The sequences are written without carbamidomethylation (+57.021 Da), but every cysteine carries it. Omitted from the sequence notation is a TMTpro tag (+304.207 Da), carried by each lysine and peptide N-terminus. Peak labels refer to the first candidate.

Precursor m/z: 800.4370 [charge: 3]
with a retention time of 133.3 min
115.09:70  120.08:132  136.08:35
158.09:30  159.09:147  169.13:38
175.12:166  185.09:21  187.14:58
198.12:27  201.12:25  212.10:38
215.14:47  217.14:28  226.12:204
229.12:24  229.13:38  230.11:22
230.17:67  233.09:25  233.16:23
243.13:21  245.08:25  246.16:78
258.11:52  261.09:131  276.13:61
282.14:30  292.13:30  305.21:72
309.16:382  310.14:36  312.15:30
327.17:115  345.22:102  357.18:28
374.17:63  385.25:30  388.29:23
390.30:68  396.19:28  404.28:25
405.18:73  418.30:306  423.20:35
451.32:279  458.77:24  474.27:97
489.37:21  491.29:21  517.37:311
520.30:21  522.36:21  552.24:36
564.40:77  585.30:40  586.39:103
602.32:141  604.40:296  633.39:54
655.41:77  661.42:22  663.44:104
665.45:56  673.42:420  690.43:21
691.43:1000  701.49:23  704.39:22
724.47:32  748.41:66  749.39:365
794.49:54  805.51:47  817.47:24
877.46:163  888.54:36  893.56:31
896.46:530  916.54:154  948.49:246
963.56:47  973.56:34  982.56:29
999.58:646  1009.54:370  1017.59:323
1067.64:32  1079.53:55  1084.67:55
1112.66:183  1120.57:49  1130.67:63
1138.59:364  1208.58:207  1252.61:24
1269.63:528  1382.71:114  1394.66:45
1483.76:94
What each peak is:
m/z 175.12: y1 +R
m/z 246.16: y2 +A
m/z 345.22: y3 +V
m/z 474.27: y4 +E
m/z 602.32: y5 +Q
m/z 749.39: y6 +F
m/z 896.46: y7 +F
m/z 1009.54: y8 +L
m/z 1138.59: y9 +E
m/z 1269.63: y10 +M
m/z 1382.71: y11 +I
m/z 1483.76: y12 +T
m/z 418.30: b1 +L
m/z 517.37: b2 +V
m/z 604.40: b3 +S
m/z 691.43: b4 +S
m/z 916.54: b6 +PQ
m/z 1017.59: b7 +T
m/z 1130.67: b8 +I
m/z 158.09: y1-NH3
m/z 229.13: y2-NH3
m/z 585.30: y5-NH3
m/z 1120.57: y9-H2O
m/z 1252.61: y10-NH3
m/z 586.39: b3-H2O
m/z 673.42: b4-H2O
m/z 999.58: b7-H2O
m/z 1112.66: b8-H2O
m/z 390.30: a1
m/z 489.37: a2
m/z 663.44: a4
m/z 888.54: a6
m/z 185.09: internal-SP
m/z 187.14: internal-TI-CO
m/z 198.12: internal-PQ-CO
m/z 201.12: internal-EV-CO
m/z 212.10: internal-QT-H2O
m/z 215.14: internal-TI
m/z 226.12: internal-PQ
m/z 229.12: internal-EV
m/z 230.11: internal-QT
m/z 233.09: internal-ME-CO
m/z 243.13: internal-EL
m/z 258.11: internal-QE
m/z 261.09: internal-ME
m/z 276.13: internal-FQ
m/z 309.16: internal-PQT-H2O
m/z 327.17: internal-PQT
m/z 357.18: internal-QEV
m/z 374.17: internal-IME
m/z 405.18: internal-FQE
m/z 423.20: internal-FFQ
m/z 552.24: internal-FFQE
m/z 120.08: Imm-F
m/z 305.21: whole tag
Top candidate: LVSSPQTIMELFFQEVAR
Conf.: 0.99
Modifications: only the fixed ones
Mass error: +0.0 ppm
Cleavages seen: 16 of 17
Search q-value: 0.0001
From protein: Nuclear pore complex protein Nup160 (Nup160, Q9Z0W3)
Location: 781-798
Observed mass: 2398.289 Da
Residues the ladder does not order: P5-Q6

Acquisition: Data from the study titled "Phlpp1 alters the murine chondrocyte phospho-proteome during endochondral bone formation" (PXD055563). The sample was taken from Mus musculus. Conditions of this sample: material: chondrocytes; extract: total protein (unenriched); fraction: 12. Digested with trypsin. Spectrometer: Orbitrap Fusion Lumos.